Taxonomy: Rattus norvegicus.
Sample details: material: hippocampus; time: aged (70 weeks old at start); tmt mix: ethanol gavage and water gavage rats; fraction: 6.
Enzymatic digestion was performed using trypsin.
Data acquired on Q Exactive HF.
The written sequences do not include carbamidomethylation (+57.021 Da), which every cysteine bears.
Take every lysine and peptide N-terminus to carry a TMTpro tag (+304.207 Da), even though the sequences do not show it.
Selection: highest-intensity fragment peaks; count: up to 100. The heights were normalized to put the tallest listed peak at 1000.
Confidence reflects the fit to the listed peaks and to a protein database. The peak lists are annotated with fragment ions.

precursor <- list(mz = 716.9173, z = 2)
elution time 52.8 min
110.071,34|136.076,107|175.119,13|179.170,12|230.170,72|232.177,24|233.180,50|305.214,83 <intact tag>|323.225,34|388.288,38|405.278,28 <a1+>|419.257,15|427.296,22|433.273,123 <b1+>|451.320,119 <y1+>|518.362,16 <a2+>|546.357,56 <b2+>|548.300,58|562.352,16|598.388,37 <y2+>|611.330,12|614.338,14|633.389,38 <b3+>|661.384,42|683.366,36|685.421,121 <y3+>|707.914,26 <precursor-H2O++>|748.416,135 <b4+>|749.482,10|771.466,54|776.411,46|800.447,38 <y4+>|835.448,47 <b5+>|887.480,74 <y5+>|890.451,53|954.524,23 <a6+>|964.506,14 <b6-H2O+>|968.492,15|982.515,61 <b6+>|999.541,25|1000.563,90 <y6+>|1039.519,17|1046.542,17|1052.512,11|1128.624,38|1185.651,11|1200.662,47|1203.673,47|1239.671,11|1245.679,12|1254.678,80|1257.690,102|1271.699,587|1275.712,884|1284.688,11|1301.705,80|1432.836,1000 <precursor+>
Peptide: QLSDSFK
Confidence: very high, 99%
Next best: none found
Chemical formula: C52[13C]14H107N11[15N]4O19 | Theoretical neutral mass: 1431.8219 Da | Precursor error: -1.3 ppm | Share of listed intensity explained: 44% | Cleavages seen: 6 of 6 | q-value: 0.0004 | Species: Rattus norvegicus | Measured neutral mass: 1431.820 Da